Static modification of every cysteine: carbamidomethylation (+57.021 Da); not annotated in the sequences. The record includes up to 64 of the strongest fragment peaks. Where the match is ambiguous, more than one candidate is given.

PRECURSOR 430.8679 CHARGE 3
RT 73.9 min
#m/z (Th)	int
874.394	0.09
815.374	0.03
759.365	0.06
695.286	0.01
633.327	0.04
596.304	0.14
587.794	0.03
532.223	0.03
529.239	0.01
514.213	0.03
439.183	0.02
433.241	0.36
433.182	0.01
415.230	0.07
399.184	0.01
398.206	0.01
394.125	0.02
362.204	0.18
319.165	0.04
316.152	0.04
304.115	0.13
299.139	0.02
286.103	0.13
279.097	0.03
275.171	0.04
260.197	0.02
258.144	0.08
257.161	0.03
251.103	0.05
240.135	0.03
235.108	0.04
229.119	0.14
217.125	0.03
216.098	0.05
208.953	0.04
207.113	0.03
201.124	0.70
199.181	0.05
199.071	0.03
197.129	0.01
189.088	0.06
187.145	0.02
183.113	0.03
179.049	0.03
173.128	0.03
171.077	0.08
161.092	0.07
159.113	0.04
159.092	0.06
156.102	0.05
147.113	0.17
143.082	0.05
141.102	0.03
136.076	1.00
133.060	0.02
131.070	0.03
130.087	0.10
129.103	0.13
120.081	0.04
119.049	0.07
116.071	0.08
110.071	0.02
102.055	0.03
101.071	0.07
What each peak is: 147.113 [y1] | 275.171 [y2] | 362.204 [y3] | 433.241 [y4] | 217.125 [y4++] | 596.304 [y5] | 759.365 [y6] | 874.394 [y7] | 229.119 [b2] | 316.152 [b3] | 532.223 [b5] | 695.286 [b6] | 129.103 [y1-H2O] | 130.087 [y1-NH3] | 257.161 [y2-H2O] | 258.144 [y2-NH3] | 415.230 [y4-H2O] | 399.184 [b4-H2O] | 514.213 [b5-H2O] | 201.124 [a2] | 161.092 [internal ST-CO] | 171.077 [internal ST-H2O] | 189.088 [internal ST] | 207.113 [internal YA-CO] | 216.098 [internal SQ] | 235.108 [internal YA] | 251.103 [internal N[+0.9840]Y-CO] | 279.097 [internal N[+0.9840]Y] | 286.103 [internal STN[+0.9840]-H2O] | 304.115 [internal STN[+0.9840]] | 101.071 [imm. Q] | 136.076 [imm. Y]
Assignment: DISTN[+0.9840]YYASQK (confident)
Modifications: deamidation on N5 | Molecular formula: C56H83N13O22 | Error: +3.3 ppm | Intensity explained: 80% | Cleavages seen: 9 of 10 | Protein: Endoplasmin (HSP90B1, P14625) | Precursor neutral mass: 1289.582 Da

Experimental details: The sample analysed here came from Homo sapiens. The sample: material: colorectal tissue, microdissected cells (FFPE); clinical group: adenoma. Enzyme used for proteolysis: trypsin. Ions fragmented via HCD.